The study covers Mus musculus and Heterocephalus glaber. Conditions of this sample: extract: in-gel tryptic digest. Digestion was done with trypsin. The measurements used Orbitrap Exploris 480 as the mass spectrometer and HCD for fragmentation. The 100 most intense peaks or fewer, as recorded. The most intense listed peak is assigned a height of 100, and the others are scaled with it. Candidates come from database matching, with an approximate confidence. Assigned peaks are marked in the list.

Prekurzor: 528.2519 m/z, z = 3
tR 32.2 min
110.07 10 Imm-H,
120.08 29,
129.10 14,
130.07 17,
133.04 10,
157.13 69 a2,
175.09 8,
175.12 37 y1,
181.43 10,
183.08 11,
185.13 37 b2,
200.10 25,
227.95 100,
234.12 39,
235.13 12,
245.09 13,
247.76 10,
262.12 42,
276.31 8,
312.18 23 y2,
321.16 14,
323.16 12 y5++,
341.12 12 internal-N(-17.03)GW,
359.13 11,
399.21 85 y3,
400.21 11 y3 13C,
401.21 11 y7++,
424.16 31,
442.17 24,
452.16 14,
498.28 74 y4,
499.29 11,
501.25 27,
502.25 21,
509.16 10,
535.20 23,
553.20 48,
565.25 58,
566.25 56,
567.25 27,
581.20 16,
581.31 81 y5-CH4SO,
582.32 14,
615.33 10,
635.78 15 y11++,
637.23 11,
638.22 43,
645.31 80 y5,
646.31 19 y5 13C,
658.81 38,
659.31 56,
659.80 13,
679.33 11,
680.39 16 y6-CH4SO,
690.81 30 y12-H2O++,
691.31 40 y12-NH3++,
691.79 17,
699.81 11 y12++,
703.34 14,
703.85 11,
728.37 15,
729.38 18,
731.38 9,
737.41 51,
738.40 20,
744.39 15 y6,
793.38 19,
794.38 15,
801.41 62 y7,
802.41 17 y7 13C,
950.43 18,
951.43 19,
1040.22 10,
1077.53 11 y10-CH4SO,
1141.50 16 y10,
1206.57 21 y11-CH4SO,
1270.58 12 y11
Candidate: LAQEN(-17.03)GWGVM(+15.99)VSHR [70%]